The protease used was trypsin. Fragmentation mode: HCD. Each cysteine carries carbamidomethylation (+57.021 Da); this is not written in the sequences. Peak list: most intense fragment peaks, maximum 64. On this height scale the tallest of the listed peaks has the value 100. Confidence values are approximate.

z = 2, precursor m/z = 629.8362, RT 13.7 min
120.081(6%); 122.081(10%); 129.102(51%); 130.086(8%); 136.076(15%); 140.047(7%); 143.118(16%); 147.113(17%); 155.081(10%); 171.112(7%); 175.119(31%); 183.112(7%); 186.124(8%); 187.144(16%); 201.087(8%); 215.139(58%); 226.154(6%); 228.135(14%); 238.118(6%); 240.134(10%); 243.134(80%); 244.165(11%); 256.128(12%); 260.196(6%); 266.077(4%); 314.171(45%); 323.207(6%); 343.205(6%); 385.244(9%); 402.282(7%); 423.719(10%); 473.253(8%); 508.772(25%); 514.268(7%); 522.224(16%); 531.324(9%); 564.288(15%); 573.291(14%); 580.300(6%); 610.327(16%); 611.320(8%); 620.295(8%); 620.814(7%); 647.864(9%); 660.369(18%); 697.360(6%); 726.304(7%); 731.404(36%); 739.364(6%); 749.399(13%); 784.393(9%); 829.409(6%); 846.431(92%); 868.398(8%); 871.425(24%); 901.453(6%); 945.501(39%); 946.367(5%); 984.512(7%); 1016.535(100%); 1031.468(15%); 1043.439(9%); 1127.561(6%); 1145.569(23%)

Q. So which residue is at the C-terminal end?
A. Arginine, symbol R.

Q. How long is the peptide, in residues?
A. A total of 11 residues.

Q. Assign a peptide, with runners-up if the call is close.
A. IEAVDAEEVKR 99%

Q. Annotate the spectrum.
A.
internal AV-CO: 143.12
internal AV: 171.11
y1: 175.12
internal EA: 201.09
a2: 215.14
b2: 243.13
b3: 314.17
y3: 402.28
y7++: 423.72
y8++: 473.25
y9++: 508.77
y4: 531.32
y10-H2O++: 564.29
y10++: 573.29
y5: 660.37
y6: 731.40
y7-NH3: 829.41
y7: 846.43
y8: 945.50
y9: 1016.54
y10-H2O: 1127.56
y10: 1145.57

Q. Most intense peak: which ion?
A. The annotation at m/z 1016.535 is y9, which stands for the last 9 residues (AVDAEEVKR), charge 1+.